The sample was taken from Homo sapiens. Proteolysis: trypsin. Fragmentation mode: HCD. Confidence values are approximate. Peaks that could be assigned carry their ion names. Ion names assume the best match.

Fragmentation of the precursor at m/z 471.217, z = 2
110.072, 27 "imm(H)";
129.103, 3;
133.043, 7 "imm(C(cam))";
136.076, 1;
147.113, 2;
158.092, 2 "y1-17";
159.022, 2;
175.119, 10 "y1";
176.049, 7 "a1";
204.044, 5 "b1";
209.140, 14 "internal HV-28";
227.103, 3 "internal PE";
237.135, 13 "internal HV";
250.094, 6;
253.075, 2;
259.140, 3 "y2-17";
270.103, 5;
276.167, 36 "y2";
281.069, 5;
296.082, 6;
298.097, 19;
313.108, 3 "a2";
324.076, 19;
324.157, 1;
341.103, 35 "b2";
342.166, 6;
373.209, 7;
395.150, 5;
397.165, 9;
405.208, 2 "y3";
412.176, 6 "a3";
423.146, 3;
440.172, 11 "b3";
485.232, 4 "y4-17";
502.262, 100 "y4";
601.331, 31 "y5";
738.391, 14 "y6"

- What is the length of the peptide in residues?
  Its length is 7 residues.

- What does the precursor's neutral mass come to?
  940.419 Da, found by subtracting 1.00728 from the m/z and multiplying the difference by 2.

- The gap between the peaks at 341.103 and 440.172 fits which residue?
  The difference is 99.069, which corresponds to valine (V), residue mass 99.068.

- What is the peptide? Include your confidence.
  [Carbamyl]-C[Carbamidomethyl]HVPETR
Probability: 99%

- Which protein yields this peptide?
  Thimet oligopeptidase (THOP1, P52888), residues 231 to 237.

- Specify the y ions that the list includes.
  y1, y2, y3, y4, y5 and y6.

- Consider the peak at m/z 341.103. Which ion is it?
  What appears at m/z 341.103 is b2, namely the first 2 residues (CH), charge 1+.

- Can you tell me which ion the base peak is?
  The ion y4 accounts for m/z 502.262: the last 4 residues (PETR), charge 1+.